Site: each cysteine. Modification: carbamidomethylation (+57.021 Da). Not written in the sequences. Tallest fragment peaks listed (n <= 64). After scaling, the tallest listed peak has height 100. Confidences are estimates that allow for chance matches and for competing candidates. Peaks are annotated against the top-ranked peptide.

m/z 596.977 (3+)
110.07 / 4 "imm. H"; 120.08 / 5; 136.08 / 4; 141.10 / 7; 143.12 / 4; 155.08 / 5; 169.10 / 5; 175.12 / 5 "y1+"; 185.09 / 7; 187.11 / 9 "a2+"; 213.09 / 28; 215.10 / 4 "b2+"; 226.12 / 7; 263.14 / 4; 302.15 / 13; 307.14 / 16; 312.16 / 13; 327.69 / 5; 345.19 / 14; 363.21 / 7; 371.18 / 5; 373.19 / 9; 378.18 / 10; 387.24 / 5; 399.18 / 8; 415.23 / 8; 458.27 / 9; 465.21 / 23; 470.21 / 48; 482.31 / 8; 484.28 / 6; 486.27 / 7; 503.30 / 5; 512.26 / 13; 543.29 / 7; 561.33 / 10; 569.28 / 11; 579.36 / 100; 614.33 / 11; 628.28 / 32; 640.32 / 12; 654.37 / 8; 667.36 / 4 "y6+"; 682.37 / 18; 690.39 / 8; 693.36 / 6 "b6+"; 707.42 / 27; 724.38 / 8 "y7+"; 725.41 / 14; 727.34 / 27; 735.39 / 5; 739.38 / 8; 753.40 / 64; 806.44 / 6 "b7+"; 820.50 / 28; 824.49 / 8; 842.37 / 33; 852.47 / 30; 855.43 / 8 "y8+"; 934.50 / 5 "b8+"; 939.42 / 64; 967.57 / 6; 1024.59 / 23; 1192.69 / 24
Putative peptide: DVVEHLLQMGANVHAR, 0.90
Formula: C76H125N25O23S | Backbone bonds with an ion: 7 of 15 | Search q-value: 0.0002 | Precursor neutral mass: 1787.909 Da | Stretches of unproven order: D1-V2, V3-L6, A11-A15
Another precursor seems to contribute: APGFLQPPPLR, charge 2, m/z 596.85; its peaks: b2+ 169.10, b3+ 226.12, b4+ 373.19, y4+ 482.31, b5+ 486.27, y5+ 579.36, b6+ 614.33, y6+ 707.42, y7+ 820.50, y8+ 967.57, y9+ 1024.59

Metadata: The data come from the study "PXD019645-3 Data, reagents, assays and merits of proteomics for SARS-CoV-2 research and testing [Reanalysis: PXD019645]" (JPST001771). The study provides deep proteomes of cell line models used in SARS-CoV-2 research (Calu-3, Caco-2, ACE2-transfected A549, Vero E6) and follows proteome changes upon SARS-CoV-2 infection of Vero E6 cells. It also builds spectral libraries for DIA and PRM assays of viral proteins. Sample details: material: cells. The enzyme used for digestion was trypsin. Run on Orbitrap Fusion Lumos.